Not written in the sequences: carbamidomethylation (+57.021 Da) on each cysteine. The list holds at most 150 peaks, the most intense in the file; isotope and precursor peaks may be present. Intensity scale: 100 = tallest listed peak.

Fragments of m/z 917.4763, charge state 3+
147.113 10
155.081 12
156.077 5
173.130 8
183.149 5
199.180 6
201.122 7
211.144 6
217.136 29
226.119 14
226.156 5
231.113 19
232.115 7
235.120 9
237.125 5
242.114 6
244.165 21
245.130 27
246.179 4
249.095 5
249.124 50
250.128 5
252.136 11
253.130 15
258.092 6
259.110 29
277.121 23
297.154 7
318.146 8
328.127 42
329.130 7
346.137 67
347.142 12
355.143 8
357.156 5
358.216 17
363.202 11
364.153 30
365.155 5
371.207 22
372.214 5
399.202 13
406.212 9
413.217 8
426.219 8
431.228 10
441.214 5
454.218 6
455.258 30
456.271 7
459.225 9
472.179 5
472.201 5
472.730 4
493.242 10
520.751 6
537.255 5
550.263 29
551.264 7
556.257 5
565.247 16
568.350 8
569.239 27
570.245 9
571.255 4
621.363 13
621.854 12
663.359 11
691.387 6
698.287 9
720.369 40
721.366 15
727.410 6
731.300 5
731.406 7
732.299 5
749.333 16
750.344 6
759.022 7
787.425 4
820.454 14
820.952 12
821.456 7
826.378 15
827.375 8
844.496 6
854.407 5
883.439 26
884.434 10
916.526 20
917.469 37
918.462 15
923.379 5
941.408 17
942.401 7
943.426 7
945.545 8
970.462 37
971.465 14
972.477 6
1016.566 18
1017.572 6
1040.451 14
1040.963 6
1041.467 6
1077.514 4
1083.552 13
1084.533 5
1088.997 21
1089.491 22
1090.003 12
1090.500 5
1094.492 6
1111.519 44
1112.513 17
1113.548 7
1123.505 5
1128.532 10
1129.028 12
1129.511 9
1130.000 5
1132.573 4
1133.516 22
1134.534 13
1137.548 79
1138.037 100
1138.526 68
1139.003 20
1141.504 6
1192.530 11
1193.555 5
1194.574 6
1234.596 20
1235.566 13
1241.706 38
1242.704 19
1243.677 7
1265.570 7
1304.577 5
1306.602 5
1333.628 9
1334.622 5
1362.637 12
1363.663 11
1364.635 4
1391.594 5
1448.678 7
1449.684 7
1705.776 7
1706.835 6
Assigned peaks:
mz,ion
147.113,y1 +K
244.165,y2 +P
455.258,y4 +PN
568.350,y5 +L
731.406,y6 +Y
844.496,y7 +L
945.545,y8 +T
1016.566,y9 +A
1241.706,y11 +PQ
820.454,y15++
565.247,b5
749.333,b7 +PS
943.426,b9 +PP
520.751,b10++ +P
1111.519,b11 +A
556.257,b11++
1362.637,b14 +PGP
226.156,y2-H2O
1094.492,b11-NH3
537.255,a5
917.469,precursor+++
820.952,y15++ 13C
821.456,y15++ 13C2
1017.572,y9 13C
1112.513,b11 13C
1242.704,y11 13C
Candidate peptides:
1. NQQGHPSPPPAPGPFPQATLYLPNPK (99%)
Molecular formula: C127H188N34O35
Calculated monoisotopic mass: 2749.3976 Da
Mass error: +3.4 ppm
Explained intensity: 18%
Backbone bonds with an ion: 15 of 25
From protein: Isoform 3 of Calcium-binding tyrosine phosphorylation-regulated protein (CABYR, O75952-3)
Location: 206-231
Species: Homo sapiens
Measured neutral mass: 2749.407 Da
Residues the ladder does not order: N1-H5, P6-S7, P12-P14, P16-Q17, P23-N24
Likely interfering peptide: EFSLPPCVDEKDVTYSYGLGSCVK, charge 3, m/z 917.43; its peaks: y2 246.179, b2 277.121, b3 364.153, y3 406.212, y4 493.242, y5 550.263, y7 720.369, y8 883.439, y9 970.462, y13 1448.678

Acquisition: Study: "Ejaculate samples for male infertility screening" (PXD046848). The sample analysed here came from Homo sapiens. Experimental condition: material: spermatozoa; clinical group: healthy normozoospermic fertile. Digestion protease: trypsin. Measurements were performed with Q Exactive HF as the instrument.